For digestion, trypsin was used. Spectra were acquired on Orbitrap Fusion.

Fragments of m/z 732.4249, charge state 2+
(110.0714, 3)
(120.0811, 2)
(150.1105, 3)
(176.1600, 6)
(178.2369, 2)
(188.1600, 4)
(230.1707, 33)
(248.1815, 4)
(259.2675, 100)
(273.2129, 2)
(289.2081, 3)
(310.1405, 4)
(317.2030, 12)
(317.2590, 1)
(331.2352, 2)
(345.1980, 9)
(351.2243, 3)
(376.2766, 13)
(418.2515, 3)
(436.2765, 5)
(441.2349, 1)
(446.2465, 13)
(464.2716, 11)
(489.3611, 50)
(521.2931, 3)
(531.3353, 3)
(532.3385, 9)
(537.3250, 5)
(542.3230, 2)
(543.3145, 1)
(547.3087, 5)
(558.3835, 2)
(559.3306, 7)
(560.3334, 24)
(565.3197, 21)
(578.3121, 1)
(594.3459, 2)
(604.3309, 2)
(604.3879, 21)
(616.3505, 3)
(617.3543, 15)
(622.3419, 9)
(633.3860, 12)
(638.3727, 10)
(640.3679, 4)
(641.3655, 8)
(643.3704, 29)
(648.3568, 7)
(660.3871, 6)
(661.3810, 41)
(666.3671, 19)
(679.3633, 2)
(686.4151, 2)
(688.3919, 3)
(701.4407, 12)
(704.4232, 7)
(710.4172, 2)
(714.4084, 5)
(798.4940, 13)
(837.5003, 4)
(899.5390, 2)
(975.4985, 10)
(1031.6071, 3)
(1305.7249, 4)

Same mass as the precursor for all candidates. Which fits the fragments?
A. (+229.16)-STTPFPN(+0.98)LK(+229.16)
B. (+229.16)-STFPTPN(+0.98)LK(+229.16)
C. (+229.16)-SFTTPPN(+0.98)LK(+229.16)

C
b and y ions matched in the spectrum: 9 for A, 10 for B and 12 for C.

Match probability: 0.99
What each peak is:
y1: 376.2766
y2: 489.3611
y3: 604.3879
y4: 701.4407
y4 2+: 351.2243
y5: 798.4940
y6: 899.5390
b1: 317.2030
b2: 464.2716
b3: 565.3197
b4: 666.3671
b7: 975.4985
b3-H2O: 547.3087
b4-H2O: 648.3568
a1: 289.2081
a2: 436.2765
a3: 537.3250
a4: 638.3727
PPN(+0.98) internal: 310.1405
imm. F: 120.0811
cleaved tag: 230.1707